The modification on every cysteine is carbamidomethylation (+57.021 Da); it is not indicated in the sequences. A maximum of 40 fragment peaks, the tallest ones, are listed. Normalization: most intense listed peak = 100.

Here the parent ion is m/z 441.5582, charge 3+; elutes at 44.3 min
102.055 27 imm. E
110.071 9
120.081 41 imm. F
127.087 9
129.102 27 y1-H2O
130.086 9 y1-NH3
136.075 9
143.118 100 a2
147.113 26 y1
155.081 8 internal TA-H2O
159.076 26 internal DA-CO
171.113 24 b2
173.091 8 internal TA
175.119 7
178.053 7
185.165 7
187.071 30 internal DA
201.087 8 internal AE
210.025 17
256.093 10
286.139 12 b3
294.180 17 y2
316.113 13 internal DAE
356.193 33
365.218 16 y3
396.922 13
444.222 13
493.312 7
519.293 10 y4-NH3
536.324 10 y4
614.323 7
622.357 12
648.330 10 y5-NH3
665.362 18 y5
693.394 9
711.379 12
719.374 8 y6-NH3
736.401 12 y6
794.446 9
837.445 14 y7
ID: AVDAETAEK(+43.01)AFK [probable, 90%]
PTMs: carbamylation on K9
Calculated monoisotopic mass: 1321.6514 Da
Mass error: +1.0 ppm
Bond coverage: 9 of 11
From protein: Immunoglobulin G-binding protein G (spg, P06654)
Position in protein: 316-327
Protein's organism: Streptococcus sp.

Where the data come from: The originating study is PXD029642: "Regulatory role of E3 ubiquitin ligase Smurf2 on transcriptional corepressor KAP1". Source organism: Homo sapiens. Experimental condition: strain: HEK293T; material: cells; genotype: FLAG-KAP1 overexpression. The peptides result from digestion with trypsin. The mass spectrometer used was Q Exactive, with HCD as the fragmentation method.